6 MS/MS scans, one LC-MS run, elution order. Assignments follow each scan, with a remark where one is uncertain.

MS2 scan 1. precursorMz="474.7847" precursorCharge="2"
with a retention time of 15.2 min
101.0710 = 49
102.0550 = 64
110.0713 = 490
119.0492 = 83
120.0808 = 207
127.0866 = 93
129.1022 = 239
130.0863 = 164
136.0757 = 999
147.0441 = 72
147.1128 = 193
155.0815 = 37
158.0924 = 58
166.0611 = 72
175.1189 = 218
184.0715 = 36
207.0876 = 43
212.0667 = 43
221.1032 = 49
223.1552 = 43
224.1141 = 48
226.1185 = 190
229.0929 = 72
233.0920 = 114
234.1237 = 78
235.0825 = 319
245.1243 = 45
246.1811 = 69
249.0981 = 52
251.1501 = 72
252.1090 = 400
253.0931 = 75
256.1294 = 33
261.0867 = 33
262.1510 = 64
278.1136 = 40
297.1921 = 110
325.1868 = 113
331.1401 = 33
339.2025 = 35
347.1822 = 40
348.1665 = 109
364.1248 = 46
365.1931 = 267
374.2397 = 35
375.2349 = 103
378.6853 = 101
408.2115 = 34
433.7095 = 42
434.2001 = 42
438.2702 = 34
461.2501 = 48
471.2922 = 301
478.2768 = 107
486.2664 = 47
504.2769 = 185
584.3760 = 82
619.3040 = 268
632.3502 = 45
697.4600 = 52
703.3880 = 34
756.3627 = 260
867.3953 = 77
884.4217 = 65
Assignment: NHLLPGAVK
How sure: very strong
Share of listed intensity explained: 44% | Cleavages seen: 7 of 8 | Peptide ends: one end was not made by the enzyme | Order not shown by the fragments: N1-H2
Peaks accounted for: 110.0713 is immonium H, 129.1022 is y1-H2O, 130.0863 is y1-NH3, 147.1128 is y1, 224.1141 is a2, 226.1185 is int. PGA, 235.0825 is b2-NH3, 246.1811 is y2, 252.1090 is b2, 325.1868 is int. PGAV, 339.2025 is int. LPGA, 347.1822 is b3-H2O, 348.1665 is b3-NH3, 365.1931 is b3, 374.2397 is y4, 461.2501 is b4-NH3, 471.2922 is y5, 478.2768 is b4, 584.3760 is y6, 632.3502 is b6, 697.4600 is y7, 703.3880 is b7

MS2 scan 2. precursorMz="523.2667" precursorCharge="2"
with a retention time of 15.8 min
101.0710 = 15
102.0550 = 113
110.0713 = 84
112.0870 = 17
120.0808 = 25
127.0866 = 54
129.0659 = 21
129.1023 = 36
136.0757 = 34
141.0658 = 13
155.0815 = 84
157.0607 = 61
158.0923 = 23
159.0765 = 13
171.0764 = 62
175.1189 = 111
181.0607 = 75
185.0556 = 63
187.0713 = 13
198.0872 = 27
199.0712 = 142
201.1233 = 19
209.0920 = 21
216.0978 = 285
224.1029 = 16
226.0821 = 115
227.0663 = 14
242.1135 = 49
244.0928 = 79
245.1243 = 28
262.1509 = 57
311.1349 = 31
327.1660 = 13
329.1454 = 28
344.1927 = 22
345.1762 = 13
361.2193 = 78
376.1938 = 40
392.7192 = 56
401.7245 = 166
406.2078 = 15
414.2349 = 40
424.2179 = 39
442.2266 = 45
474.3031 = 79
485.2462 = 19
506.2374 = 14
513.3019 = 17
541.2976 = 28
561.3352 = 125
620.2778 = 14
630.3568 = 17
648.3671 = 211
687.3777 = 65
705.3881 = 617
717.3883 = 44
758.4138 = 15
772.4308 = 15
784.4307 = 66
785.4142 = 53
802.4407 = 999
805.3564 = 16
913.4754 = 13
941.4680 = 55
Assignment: NEPGSSLVSR
How sure: very strong
Share of listed intensity explained: 77% | Cleavages seen: 8 of 9 | Peptide ends: one end was not made by the enzyme | Order not shown by the fragments: N1-E2
Peaks accounted for: 102.0550 is immonium E, 112.0870 is immonium R-NH3, 127.0866 is int. PG-CO, 155.0815 is int. PG, 158.0923 is y1-NH3, 175.1189 is y1, 201.1233 is int. SL, 216.0978 is a2, 224.1029 is int. PGS-H2O, 226.0821 is b2-H2O, 227.0663 is b2-NH3, 242.1135 is int. PGS, 244.0928 is b2, 245.1243 is y2-NH3, 262.1509 is y2, 329.1454 is int. PGSS, 344.1927 is y3-NH3, 345.1762 is int. GSSL, 361.2193 is y3, 392.7192 is y8-H2O²⁺, 401.7245 is y8²⁺, 442.2266 is int. PGSSL, 474.3031 is y4, 541.2976 is int. PGSSLV, 561.3352 is y5, 630.3568 is y6-H2O, 648.3671 is y6, 687.3777 is y7-H2O, 705.3881 is y7, 784.4307 is y8-H2O, 785.4142 is y8-NH3, 802.4407 is y8, 913.4754 is y9-H2O

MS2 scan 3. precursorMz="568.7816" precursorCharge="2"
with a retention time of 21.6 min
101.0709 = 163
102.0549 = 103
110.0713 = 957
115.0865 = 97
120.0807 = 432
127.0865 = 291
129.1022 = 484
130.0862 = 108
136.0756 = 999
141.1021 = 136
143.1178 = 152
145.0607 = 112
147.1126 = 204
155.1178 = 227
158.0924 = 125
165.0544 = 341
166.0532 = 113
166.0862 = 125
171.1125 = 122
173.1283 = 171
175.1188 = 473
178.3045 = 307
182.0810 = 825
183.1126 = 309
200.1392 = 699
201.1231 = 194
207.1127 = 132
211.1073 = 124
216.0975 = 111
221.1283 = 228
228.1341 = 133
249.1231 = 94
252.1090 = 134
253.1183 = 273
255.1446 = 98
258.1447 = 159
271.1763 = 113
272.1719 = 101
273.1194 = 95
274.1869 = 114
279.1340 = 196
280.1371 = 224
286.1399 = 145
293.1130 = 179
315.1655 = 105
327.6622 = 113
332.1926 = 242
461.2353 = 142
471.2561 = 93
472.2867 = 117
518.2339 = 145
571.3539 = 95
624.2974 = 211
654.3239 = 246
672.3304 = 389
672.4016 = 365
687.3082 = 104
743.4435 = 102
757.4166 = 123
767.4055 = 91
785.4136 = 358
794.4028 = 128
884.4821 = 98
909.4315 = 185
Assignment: NLDGIYEGQK
How sure: strong
Share of listed intensity explained: 30% | Cleavages seen: 6 of 9 | Peptide ends: one end was not made by the enzyme | Order not shown by the fragments: N1-L2, G4-I5, G8-Q9
Peaks accounted for: 101.0709 is immonium Q, 102.0549 is immonium E, 129.1022 is y1-H2O, 130.0862 is y1-NH3, 136.0756 is immonium Y, 147.1126 is y1, 200.1392 is a2, 211.1073 is b2-NH3, 228.1341 is b2, 258.1447 is y2-NH3, 286.1399 is int. LDG, 315.1655 is a3, 332.1926 is y3, 461.2353 is y4, 624.2974 is y5, 794.4028 is y7, 909.4315 is y8

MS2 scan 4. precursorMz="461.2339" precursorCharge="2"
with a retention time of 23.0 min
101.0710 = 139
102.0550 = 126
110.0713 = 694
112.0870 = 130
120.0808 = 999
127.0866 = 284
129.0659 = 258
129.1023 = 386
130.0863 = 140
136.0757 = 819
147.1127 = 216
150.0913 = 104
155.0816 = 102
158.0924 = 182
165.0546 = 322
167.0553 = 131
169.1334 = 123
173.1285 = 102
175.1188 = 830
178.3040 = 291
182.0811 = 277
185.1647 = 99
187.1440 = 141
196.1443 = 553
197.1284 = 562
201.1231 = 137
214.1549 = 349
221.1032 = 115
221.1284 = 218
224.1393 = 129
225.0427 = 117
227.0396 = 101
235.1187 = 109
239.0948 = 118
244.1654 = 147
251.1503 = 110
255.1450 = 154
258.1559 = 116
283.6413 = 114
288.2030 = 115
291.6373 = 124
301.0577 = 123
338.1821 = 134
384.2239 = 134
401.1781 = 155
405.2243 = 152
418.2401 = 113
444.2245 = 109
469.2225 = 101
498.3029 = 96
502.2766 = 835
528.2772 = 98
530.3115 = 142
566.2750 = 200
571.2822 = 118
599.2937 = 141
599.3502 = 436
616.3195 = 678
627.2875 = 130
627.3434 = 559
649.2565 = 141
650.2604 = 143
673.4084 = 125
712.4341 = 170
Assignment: QINPFM[Oxidation]R
How sure: weak
Peaks accounted for: 101.0710 is a1, 112.0870 is immonium R-NH3, 120.0808 is immonium F, 158.0924 is y1-NH3, 175.1188 is y1, 214.1549 is a2, 224.1393 is b2-H2O, 258.1559 is y2-CH4SO, 283.6413 is y4²⁺, 338.1821 is b3-H2O, 405.2243 is y3-CH4SO, 469.2225 is y3, 502.2766 is y4-CH4SO, 566.2750 is y4, 616.3195 is y5-CH4SO

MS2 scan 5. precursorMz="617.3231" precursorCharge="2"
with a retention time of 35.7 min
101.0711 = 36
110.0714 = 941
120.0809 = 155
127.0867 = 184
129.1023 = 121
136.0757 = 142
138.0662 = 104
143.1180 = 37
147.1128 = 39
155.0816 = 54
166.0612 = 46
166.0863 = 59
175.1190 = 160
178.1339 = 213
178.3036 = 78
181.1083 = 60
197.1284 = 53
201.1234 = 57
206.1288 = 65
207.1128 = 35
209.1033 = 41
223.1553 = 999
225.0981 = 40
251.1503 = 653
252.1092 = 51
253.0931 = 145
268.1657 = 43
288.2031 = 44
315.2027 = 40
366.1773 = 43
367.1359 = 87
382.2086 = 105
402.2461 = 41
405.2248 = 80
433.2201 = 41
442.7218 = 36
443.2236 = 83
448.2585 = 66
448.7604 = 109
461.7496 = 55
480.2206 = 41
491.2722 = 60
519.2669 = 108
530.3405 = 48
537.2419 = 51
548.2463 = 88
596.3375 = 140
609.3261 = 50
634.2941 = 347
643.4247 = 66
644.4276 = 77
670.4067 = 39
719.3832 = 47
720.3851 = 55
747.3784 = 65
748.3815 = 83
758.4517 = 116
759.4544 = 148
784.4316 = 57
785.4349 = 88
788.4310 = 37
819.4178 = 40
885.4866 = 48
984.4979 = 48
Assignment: unidentified

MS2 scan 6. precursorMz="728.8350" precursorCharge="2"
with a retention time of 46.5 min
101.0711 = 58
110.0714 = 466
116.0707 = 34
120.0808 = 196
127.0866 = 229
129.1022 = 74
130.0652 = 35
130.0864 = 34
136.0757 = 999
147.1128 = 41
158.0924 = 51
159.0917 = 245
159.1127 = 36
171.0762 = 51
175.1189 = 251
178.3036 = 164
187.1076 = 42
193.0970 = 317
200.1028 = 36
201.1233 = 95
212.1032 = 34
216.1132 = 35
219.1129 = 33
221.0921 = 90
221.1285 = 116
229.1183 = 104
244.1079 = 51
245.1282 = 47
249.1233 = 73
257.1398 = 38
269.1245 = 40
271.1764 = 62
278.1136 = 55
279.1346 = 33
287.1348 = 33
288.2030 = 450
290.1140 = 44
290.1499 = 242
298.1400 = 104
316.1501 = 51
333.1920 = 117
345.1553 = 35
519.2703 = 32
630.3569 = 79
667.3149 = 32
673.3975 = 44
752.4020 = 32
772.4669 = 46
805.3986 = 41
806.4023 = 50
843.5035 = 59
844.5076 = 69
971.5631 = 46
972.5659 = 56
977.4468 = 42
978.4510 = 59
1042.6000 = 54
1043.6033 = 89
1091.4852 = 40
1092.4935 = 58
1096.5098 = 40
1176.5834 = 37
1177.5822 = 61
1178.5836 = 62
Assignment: GYSTGWGATGWWK
How sure: weak
Peaks accounted for: 129.1022 is y1-H2O, 130.0864 is y1-NH3, 136.0757 is immonium Y, 147.1128 is y1, 159.0917 is immonium W, 193.0970 is a2, 221.0921 is b2, 287.1348 is int. GATG, 290.1140 is b3-H2O, 333.1920 is y2, 345.1553 is int. TGW, 519.2703 is y3, 805.3986 is y7

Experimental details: The sample originates from Scylla paramamosain. The sample was digested using trypsin. Recorded with HCD fragmentation (instrument: Orbitrap Fusion Lumos).